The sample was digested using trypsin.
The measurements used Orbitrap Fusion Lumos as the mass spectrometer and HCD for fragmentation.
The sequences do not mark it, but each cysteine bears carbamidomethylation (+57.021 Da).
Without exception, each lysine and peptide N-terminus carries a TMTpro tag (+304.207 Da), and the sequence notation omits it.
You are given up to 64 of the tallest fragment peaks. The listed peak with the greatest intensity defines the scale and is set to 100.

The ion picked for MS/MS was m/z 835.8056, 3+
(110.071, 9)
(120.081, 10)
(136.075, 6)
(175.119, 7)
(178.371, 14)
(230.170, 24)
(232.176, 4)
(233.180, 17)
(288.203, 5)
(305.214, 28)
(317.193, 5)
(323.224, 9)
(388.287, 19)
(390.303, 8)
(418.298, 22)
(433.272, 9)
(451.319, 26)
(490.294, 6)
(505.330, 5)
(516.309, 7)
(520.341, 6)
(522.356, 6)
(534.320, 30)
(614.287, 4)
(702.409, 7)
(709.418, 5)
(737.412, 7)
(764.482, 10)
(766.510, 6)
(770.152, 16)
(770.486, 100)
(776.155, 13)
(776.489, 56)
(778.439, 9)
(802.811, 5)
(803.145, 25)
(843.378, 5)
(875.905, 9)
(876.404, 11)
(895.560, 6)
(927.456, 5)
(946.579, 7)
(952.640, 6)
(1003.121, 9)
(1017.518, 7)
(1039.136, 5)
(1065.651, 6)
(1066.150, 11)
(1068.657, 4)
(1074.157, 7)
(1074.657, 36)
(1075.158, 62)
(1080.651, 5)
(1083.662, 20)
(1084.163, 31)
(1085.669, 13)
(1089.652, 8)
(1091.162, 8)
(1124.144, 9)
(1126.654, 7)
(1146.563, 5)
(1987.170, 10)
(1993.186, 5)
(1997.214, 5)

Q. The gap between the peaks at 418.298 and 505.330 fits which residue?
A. The step is 87.032; serine (S) has residue mass 87.032 and matches it.

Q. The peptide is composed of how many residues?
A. Residues: 10.

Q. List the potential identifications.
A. LSGFS(ph)FKKS(ph)K [firm, 99%]

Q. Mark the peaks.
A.
120.081 → immonium F
305.214 → intact tag
390.303 → a1
418.298 → b1
451.319 → y1
505.330 → b2
520.341 → y2-H3PO4
709.418 → b4
766.510 → y5-H3PO4 2+
778.439 → b5-H3PO4
803.145 → prec-H3PO4 3+
895.560 → b8-H3PO4 2+
952.640 → y3-H3PO4

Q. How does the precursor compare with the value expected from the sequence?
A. The m/z calculates to 835.8057, so the error is -0.1 ppm.